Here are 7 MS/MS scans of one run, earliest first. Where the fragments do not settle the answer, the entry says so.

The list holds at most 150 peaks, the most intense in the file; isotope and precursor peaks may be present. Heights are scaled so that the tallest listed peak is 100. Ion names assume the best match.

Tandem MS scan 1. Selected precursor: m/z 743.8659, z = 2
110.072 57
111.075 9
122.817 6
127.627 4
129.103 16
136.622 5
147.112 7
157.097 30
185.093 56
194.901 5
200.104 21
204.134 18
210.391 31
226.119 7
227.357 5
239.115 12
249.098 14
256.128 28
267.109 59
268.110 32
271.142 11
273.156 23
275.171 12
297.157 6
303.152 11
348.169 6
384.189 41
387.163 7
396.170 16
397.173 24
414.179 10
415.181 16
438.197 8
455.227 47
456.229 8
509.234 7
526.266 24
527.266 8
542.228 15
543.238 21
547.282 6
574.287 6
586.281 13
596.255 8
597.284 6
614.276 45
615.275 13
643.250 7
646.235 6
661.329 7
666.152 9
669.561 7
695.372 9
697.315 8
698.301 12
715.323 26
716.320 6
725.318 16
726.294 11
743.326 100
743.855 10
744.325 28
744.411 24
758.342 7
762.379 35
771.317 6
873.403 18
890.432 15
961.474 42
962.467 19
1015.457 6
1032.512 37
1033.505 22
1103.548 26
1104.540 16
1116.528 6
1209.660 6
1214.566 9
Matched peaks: 147.112 is y1, 204.134 is y2, 275.171 is y3, 547.282 is y6, 661.329 is y7, 762.379 is y8, 890.432 is y9, 961.474 is y10, 1032.512 is y11, 1103.548 is y12, 185.093 is b2, 256.128 is b3, 384.189 is b4, 455.227 is b5, 526.266 is b6, 129.103 is y1-H2O, 873.403 is y9-NH3, 1214.566 is y13-NH3, 438.197 is b5-NH3, 509.234 is b6-NH3, 157.097 is a2, 200.104 is AQ internal, 271.142 is AAQ internal, 387.163 is NSNA internal, 456.229 is b5 iso1, 527.266 is b6 iso1
Best match: (+26.02)-SAAQAAAQTNSNAAGK (85%)
Precursor error: +0.0 ppm | Matched intensity: 39%

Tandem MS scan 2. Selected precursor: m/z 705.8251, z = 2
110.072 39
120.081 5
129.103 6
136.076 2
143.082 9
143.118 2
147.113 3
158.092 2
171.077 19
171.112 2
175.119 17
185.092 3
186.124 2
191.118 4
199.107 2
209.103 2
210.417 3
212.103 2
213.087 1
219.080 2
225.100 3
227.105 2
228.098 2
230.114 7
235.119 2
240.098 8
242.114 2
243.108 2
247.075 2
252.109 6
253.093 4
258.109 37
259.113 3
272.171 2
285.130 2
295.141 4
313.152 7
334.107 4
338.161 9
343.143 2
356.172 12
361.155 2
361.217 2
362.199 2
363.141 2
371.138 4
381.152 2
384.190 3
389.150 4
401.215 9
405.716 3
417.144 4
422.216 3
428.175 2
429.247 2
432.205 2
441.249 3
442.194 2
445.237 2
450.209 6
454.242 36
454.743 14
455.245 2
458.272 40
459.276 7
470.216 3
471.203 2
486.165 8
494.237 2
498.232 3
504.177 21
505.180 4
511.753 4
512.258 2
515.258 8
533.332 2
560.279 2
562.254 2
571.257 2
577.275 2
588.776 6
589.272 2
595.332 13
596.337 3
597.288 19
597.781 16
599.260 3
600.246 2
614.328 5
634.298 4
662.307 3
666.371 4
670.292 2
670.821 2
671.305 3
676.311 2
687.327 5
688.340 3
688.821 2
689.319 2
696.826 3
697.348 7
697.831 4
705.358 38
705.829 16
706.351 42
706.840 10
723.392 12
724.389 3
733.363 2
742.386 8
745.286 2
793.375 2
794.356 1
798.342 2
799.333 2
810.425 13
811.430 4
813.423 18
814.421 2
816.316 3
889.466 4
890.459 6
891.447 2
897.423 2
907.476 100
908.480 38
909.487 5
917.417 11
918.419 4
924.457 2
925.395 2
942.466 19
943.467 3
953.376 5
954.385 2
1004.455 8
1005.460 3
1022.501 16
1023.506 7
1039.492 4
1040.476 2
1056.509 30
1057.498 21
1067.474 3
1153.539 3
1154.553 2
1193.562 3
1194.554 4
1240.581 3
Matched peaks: 175.119 is y1, 361.217 is y3, 458.272 is y4, 595.332 is y5, 666.371 is y6, 723.392 is y7, 362.199 is y7 2+, 810.425 is y8, 405.716 is y8 2+, 907.476 is y9, 454.242 is y9 2+, 1022.501 is y10, 511.753 is y10 2+, 1153.539 is y11, 577.275 is y11 2+, 1240.581 is y12, 171.077 is b2, 258.109 is b3, 389.150 is b4, 504.177 is b5, 745.286 is b8, 816.316 is b9, 953.376 is b10, 158.092 is y1-NH3, 441.249 is y4-NH3, 889.466 is y9-H2O, 445.237 is y9-H2O 2+, 240.098 is b3-H2O, 371.138 is b4-H2O, 486.165 is b5-H2O, 143.082 is a2, 230.114 is a3, 361.155 is a4, 696.826 is precursor-H2O 2+, 705.829 is precursor 2+, 185.092 is PS internal, 209.103 is AH internal, 213.087 is DP internal, 219.080 is SM internal, 235.119 is HP internal, 242.114 is PSG internal, 247.075 is MD internal, 313.152 is PSGA internal, 334.107 is SMD internal, 450.209 is PSGAH internal, 110.072 is Imm-H, 259.113 is b3 iso1, 454.743 is y9 2+ iso1, 455.245 is y9 2+ iso2, 459.276 is y4 iso1, 505.180 is b5 iso1, 512.258 is y10 2+ iso1, 596.337 is y5 iso1, 724.389 is y7 iso1, 811.430 is y8 iso1, 908.480 is y9 iso1, 909.487 is y9 iso2, 954.385 is b10 iso1, 1023.506 is y10 iso1
Best match: (+26.02)-SGSMDPSGAHPSVR (65%)

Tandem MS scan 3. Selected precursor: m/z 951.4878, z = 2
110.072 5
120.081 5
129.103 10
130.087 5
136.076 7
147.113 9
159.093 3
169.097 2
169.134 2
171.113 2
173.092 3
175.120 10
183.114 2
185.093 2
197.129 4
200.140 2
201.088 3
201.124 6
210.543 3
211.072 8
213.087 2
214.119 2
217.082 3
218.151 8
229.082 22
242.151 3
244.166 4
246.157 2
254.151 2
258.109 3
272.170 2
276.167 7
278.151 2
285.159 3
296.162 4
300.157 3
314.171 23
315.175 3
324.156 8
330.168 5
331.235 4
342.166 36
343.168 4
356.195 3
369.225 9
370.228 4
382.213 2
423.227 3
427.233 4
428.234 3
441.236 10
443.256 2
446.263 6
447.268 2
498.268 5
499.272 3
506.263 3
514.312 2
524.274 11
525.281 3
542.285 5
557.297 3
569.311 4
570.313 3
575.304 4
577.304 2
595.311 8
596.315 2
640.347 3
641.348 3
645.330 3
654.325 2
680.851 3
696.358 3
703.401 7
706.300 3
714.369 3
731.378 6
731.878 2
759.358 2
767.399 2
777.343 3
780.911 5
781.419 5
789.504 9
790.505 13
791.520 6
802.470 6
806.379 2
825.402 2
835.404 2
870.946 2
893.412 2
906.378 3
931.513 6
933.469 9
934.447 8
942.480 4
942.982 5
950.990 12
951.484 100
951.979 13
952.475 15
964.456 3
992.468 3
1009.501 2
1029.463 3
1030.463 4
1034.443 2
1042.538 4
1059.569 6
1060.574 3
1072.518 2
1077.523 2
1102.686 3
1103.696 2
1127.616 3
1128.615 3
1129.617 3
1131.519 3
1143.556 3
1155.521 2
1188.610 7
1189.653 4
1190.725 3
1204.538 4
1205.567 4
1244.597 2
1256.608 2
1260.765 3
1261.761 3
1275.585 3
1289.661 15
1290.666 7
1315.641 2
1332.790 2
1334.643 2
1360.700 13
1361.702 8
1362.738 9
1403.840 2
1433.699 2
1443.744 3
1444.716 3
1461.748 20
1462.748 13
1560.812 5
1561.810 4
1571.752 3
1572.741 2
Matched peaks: 147.113 is y1, 218.151 is y2, 331.235 is y3, 446.263 is y4, 575.304 is y5, 703.401 is y6, 802.470 is y7, 931.513 is y8, 1059.569 is y9, 1188.610 is y10, 1289.661 is y11, 645.330 is y11 2+, 1360.700 is y12, 680.851 is y12 2+, 1461.748 is y13, 731.378 is y13 2+, 1560.812 is y14, 780.911 is y14 2+, 229.082 is b2, 342.166 is b3, 441.236 is b4, 542.285 is b5, 714.369 is b7, 1571.752 is b14, 129.103 is y1-H2O, 130.087 is y1-NH3, 200.140 is y2-H2O, 201.124 is y2-NH3, 557.297 is y5-H2O, 1042.538 is y9-NH3, 1443.744 is y13-H2O, 1444.716 is y13-NH3, 211.072 is b2-H2O, 324.156 is b3-H2O, 423.227 is b4-H2O, 524.274 is b5-H2O, 595.311 is b6-H2O, 696.358 is b7-H2O, 825.402 is b8-H2O, 201.088 is a2, 314.171 is a3, 942.480 is precursor-H2O 2+, 171.113 is GI internal, 173.092 is TA internal, 258.109 is EQ internal, 300.157 is DIA internal, 315.175 is a3 iso1, 343.168 is b3 iso1, 447.268 is y4 iso1, 525.281 is b5-H2O iso1, 596.315 is b6-H2O iso1, 731.878 is y13 2+ iso1, 781.419 is y14 2+ iso1, 942.982 is precursor-H2O 2+ iso1, 1060.574 is y9 iso1, 1290.666 is y11 iso1, 1361.702 is y12 iso1, 1462.748 is y13 iso1, 1561.810 is y14 iso1
Best match: (+42.01)-EGIVTATEQEVKEDIAK (85%)
Chemical formula: C81H136N20O32 | Precursor error: -1.0 ppm | Matched intensity: 47%

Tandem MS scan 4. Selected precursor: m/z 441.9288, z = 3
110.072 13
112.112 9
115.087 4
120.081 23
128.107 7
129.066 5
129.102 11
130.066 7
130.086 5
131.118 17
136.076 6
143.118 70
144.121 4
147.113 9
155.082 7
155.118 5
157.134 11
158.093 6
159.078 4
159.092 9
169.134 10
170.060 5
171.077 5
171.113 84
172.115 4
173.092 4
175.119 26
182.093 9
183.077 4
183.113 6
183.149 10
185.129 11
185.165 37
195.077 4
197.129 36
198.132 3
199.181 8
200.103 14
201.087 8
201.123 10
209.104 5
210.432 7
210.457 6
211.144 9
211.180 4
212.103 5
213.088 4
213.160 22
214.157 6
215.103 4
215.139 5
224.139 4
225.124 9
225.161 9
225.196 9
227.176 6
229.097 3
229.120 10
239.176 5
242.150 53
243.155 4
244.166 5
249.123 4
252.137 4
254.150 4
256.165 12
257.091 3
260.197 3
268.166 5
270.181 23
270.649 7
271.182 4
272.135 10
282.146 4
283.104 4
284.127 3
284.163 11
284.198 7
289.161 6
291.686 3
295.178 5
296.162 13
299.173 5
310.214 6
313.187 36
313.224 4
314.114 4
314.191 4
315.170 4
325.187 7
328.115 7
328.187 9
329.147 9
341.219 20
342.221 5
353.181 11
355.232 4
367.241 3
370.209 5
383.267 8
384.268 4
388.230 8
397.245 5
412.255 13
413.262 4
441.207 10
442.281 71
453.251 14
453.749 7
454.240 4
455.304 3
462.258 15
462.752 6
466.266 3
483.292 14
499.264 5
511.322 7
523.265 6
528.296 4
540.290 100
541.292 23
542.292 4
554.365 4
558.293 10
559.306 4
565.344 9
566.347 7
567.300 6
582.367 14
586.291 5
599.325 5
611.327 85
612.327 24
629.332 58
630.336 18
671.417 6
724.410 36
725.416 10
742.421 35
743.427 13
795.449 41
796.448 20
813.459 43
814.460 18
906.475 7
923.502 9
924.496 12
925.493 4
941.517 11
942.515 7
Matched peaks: 175.119 is y1, 289.161 is y2, 388.230 is y3, 558.293 is y5, 629.332 is y6, 315.170 is y6 2+, 742.421 is y7, 813.459 is y8, 941.517 is y9, 171.113 is b2, 270.181 is b3, 383.267 is b4, 511.322 is b5, 582.367 is b6, 158.093 is y1-NH3, 272.135 is y2-NH3, 453.251 is y4-H2O, 454.240 is y4-NH3, 540.290 is y5-H2O, 270.649 is y5-H2O 2+, 611.327 is y6-H2O, 724.410 is y7-H2O, 795.449 is y8-H2O, 923.502 is y9-H2O, 924.496 is y9-NH3, 462.258 is y9-H2O 2+, 462.752 is y9-NH3 2+, 143.118 is a2, 554.365 is a6, 155.118 is T(-18.01)V-CO internal, 157.134 is AL-CO internal, 159.078 is AS internal, 171.077 is ST(-18.01) internal, 183.113 is T(-18.01)V internal, 185.129 is AL internal, 185.165 is VL-CO internal, 200.103 is QA internal, 213.160 is VL internal, 214.157 is LQ-CO internal, 242.150 is LQ internal, 256.165 is ALA internal, 284.198 is AVL internal, 313.187 is LQA internal, 341.219 is VLQ internal, 412.255 is AVLQ internal, 144.121 is a2 iso1, 172.115 is b2 iso1, 243.155 is LQ internal iso1, 271.182 is b3 iso1, 314.191 is LQA internal iso1, 342.221 is VLQ internal iso1, 384.268 is b4 iso1, 413.262 is AVLQ internal iso1, 541.292 is y5-H2O iso1, 542.292 is y5-H2O iso2, 612.327 is y6-H2O iso1, 630.336 is y6 iso1, 725.416 is y7-H2O iso1, 743.427 is y7 iso1, 796.448 is y8-H2O iso1, 814.460 is y8 iso1, 925.493 is y9-NH3 iso1, 942.515 is y9 iso1
Best match: VAVLQALAST(-18.01)VNR (55%); else VAVLQALAS(-18.01)TVNR (35%)
The peaks do not settle the modification site.

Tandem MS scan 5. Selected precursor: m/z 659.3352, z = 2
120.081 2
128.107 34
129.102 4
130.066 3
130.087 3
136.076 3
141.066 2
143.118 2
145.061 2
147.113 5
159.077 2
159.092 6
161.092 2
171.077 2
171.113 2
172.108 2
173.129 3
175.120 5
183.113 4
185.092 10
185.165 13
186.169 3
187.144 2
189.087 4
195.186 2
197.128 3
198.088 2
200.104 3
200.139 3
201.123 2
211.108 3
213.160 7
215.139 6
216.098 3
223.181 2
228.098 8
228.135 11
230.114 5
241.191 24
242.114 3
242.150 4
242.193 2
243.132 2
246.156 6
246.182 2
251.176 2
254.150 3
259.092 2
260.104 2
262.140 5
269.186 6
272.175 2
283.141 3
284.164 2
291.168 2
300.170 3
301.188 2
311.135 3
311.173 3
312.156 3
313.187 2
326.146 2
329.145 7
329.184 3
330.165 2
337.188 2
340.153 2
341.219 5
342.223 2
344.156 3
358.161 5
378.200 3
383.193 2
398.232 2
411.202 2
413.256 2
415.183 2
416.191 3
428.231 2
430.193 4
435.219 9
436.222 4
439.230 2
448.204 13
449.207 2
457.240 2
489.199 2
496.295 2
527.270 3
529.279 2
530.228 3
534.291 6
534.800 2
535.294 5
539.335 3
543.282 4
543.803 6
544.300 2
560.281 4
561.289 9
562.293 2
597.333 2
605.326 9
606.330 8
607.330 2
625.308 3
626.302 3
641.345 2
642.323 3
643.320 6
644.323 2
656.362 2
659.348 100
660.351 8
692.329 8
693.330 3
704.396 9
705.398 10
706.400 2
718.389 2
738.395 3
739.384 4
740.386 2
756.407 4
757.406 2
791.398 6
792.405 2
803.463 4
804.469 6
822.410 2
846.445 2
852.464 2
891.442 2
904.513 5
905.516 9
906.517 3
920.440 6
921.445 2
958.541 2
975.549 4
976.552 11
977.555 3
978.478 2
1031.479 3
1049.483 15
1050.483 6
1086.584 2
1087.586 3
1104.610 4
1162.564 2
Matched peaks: 147.113 is y1, 262.140 is y2, 448.204 is y4, 561.289 is y5, 692.329 is y6, 791.398 is y7, 920.440 is y8, 1049.483 is y9, 1162.564 is y10, 269.186 is b2, 398.232 is b3, 527.270 is b4, 129.102 is y1-H2O, 130.087 is y1-NH3, 430.193 is y4-H2O, 543.282 is y5-H2O, 1031.479 is y9-H2O, 251.176 is b2-H2O, 128.107 is a1, 241.191 is a2, 340.153 is EEV-H2O internal, 358.161 is EEV internal, 415.183 is IGED internal, 489.199 is EEVM internal, 242.193 is a2 iso1, 449.207 is y4 iso1, 562.293 is y5 iso1, 693.330 is y6 iso1, 792.405 is y7 iso1, 921.445 is y8 iso1, 1050.483 is y9 iso1
Best match: (+42.01)-LIEEVMIGEDK (80%)

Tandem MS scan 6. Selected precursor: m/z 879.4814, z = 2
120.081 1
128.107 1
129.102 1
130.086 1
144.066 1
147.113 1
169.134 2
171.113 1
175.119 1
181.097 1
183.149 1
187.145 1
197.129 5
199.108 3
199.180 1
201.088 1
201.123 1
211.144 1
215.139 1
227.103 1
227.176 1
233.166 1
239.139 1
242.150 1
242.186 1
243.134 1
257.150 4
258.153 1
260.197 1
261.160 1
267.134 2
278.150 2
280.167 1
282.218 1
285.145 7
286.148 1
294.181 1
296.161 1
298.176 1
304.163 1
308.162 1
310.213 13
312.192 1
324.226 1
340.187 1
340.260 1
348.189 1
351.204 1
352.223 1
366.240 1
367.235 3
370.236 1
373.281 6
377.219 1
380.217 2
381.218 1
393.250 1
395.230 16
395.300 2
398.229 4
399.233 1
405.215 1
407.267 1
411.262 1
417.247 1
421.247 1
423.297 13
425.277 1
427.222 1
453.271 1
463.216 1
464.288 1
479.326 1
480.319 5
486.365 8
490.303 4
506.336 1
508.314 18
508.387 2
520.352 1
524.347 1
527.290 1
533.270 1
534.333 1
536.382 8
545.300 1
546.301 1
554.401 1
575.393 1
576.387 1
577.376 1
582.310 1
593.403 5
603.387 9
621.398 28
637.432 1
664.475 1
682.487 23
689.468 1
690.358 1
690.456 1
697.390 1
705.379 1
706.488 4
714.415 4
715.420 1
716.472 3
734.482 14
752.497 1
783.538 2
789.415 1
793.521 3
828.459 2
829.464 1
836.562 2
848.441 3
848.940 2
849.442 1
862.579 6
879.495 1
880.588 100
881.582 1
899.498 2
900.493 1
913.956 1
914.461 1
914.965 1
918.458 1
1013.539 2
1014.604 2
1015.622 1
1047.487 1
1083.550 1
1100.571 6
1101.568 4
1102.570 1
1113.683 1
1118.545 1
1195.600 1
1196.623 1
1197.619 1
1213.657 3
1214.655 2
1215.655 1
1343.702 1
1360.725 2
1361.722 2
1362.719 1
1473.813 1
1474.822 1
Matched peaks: 175.119 is y1, 304.163 is y2, 417.247 is y3, 714.415 is y6, 828.459 is y7, 899.498 is y8, 1013.539 is y9, 1100.571 is y10, 1213.657 is y11, 1360.725 is y12, 1473.813 is y13, 285.145 is b2, 398.229 is b3, 545.300 is b4, 399.233 is y3-H2O, 697.390 is y6-NH3, 1083.550 is y10-NH3, 1196.623 is y11-NH3, 1343.702 is y12-NH3, 267.134 is b2-H2O, 380.217 is b3-H2O, 527.290 is b4-H2O, 144.066 is a1, 257.150 is a2, 370.236 is a3, 120.081 is Imm-F, 258.153 is a2 iso1, 286.148 is b2 iso1, 381.218 is b3-H2O iso1, 546.301 is b4 iso1, 715.420 is y6 iso1, 829.464 is y7 iso1, 1101.568 is y10 iso1, 1102.570 is y10 iso2, 1197.619 is y11-NH3 iso1, 1214.655 is y11 iso1, 1215.655 is y11 iso2, 1361.722 is y12 iso1, 1362.719 is y12 iso2, 1474.822 is y13 iso1
Best match: (+42.01)-ELLFLSNANPSLLER (35%)

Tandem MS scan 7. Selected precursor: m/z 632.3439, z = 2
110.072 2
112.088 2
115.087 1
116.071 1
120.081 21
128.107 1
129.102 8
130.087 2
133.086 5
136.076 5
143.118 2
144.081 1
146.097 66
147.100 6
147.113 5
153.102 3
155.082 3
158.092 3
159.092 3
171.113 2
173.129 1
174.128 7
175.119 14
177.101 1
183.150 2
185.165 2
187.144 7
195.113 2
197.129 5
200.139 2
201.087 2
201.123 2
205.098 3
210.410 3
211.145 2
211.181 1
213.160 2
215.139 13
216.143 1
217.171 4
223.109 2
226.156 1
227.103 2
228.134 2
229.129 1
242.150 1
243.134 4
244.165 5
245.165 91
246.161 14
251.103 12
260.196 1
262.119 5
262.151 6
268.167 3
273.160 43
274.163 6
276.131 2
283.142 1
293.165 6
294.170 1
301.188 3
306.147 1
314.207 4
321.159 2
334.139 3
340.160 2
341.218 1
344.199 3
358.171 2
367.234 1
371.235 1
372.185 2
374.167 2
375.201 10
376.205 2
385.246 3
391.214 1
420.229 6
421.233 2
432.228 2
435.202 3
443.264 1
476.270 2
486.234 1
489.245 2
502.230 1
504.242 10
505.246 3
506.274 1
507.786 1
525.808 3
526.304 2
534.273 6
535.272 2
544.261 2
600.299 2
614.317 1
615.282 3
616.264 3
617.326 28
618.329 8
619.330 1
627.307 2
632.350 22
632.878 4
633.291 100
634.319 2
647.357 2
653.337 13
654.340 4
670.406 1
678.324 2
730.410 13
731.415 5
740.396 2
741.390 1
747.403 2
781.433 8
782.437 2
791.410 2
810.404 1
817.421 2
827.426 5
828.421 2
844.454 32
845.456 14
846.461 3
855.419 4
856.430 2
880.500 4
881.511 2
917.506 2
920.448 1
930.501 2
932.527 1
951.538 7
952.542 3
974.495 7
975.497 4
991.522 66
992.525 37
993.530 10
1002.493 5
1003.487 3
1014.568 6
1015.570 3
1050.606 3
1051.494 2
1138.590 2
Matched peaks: 175.119 is y1, 375.201 is y3, 504.242 is y4, 617.326 is y5, 730.410 is y6, 844.454 is y7, 991.522 is y8, 1138.590 is y9, 273.160 is b2, 420.229 is b3, 534.273 is b4, 647.357 is b5, 158.092 is y1-NH3, 229.129 is y2-NH3, 358.171 is y3-NH3, 486.234 is y4-H2O, 600.299 is y5-NH3, 827.426 is y7-NH3, 974.495 is y8-NH3, 245.165 is a2, 506.274 is a4, 200.139 is NI-CO internal, 201.087 is EA internal, 215.139 is LE-CO internal, 228.134 is NI internal, 243.134 is LE internal, 262.119 is FN internal, 341.218 is NIL internal, 112.088 is Imm-R-NH3, 120.081 is Imm-F, 216.143 is LE-CO internal iso1, 274.163 is b2 iso1, 376.205 is y3 iso1, 421.233 is b3 iso1, 505.246 is y4 iso1, 535.272 is b4 iso1, 618.329 is y5 iso1, 619.330 is y5 iso2, 731.415 is y6 iso1, 845.456 is y7 iso1, 846.461 is y7 iso2, 975.497 is y8-NH3 iso1, 992.525 is y8 iso1, 993.530 is y8 iso2
Best match: (+26.02)-VFFNILEEAR (85%)
Precursor error: +5.8 ppm | Matched intensity: 50%

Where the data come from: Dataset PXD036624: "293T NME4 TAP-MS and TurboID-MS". Source organism: Homo sapiens. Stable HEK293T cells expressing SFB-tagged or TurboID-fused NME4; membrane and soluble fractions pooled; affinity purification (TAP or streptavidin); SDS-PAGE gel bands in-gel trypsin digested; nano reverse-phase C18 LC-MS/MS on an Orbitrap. Digestion of the proteins employed trypsin. Instrument: Q Exactive HF (fragmentation by HCD).